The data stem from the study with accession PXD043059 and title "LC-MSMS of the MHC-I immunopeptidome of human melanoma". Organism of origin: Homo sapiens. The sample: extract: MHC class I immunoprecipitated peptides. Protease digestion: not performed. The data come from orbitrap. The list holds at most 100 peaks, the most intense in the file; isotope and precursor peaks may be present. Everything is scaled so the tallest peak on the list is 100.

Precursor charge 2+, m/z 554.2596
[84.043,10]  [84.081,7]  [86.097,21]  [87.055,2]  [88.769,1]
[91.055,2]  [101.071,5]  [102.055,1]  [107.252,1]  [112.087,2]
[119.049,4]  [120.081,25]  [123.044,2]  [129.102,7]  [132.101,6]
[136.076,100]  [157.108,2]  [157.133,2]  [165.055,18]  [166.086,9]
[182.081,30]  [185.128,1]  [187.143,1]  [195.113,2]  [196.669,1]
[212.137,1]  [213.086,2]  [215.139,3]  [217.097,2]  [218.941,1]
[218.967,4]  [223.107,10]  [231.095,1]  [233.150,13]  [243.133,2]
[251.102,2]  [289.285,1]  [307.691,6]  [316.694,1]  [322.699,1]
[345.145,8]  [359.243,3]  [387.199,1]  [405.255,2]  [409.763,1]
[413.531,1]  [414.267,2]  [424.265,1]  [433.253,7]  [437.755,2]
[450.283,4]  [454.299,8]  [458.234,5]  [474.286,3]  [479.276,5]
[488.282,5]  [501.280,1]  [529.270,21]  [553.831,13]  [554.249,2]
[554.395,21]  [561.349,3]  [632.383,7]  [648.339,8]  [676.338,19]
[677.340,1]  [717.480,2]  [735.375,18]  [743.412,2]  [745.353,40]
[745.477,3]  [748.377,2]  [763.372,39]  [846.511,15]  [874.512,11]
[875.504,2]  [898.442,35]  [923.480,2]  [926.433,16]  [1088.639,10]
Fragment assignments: y1 +Y at 182.081, y2 +Y at 345.145, b3 +RTE at 387.199, b4 +A at 458.234, b5 +A at 529.270, b6 +F at 676.338, b7 +S at 763.372, b8 +Y at 926.433, b7-H2O at 745.353, a5 at 501.280, a7 at 735.375, a8 at 898.442, TE-H2O internal at 213.086, SY-CO internal at 223.107, TE internal at 231.095, SY internal at 251.102, immonium E-H2O at 84.043, immonium E at 102.055, immonium R-NH3 at 112.087, immonium F at 120.081, immonium Y at 136.076, b6 isotope at 677.340
Peptide candidates:
1) RTEAAFSYY (confidence 99%)
Theoretical neutral mass: 1106.5033 Da | Precursor error: +1.2 ppm | Matched intensity: 58% | Bonds covered: 6 of 8 | Protein: Protein transport protein Sec24B (SEC24B, O95487) | Protein positions: 1248-1256 | Species: Homo sapiens | Precursor neutral mass: 1106.505 Da | Order not fixed by the main ion series: R1-E3
Likely also present: RYIKALETL, 2+, precursor 553.83. Ions: y1 at 132.101, y2 at 233.150, b3 at 433.253, b4 at 561.349, b5 at 632.383, b7 at 874.512